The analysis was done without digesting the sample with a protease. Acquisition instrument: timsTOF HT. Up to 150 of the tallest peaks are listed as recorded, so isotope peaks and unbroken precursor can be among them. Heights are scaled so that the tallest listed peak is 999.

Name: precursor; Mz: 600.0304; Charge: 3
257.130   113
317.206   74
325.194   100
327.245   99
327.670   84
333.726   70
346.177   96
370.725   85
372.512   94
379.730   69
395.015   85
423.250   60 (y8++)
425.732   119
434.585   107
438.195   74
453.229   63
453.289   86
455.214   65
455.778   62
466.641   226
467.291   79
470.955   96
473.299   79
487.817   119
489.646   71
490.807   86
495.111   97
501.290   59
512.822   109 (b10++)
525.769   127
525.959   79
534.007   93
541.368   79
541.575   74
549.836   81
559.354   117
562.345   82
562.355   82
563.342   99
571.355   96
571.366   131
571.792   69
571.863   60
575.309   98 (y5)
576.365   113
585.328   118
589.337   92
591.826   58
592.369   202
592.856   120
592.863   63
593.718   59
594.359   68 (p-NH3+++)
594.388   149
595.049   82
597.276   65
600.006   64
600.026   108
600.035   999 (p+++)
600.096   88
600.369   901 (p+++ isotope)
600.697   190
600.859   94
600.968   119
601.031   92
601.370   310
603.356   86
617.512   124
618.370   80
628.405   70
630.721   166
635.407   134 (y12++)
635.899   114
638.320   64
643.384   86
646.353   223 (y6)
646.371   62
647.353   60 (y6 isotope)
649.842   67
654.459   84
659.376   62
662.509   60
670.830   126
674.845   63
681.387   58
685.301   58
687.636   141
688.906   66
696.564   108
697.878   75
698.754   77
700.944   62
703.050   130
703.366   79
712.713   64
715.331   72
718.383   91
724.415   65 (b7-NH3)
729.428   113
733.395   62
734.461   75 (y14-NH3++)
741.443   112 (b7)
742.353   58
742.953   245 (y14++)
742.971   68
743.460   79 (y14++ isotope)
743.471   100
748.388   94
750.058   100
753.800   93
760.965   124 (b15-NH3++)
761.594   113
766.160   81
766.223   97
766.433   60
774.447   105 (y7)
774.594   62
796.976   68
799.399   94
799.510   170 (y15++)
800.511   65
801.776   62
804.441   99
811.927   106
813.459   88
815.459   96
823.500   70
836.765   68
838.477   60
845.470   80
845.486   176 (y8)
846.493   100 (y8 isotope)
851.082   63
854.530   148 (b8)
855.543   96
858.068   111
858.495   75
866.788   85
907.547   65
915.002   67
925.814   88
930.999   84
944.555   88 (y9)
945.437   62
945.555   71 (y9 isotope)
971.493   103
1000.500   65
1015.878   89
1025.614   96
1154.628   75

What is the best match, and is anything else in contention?
AELSKLVIVAKAARSEL, 0.99

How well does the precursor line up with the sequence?
We calculate m/z 600.0314, so the error is -1.7 ppm.

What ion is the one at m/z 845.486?
That peak, m/z 845.486, is y8: the last 8 residues (AKAARSEL), charge 1+.

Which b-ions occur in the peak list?
b7, b8 and b10.

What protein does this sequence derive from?
Myeloid-derived growth factor (Mydgf, Q9CPT4), residues 150 to 166.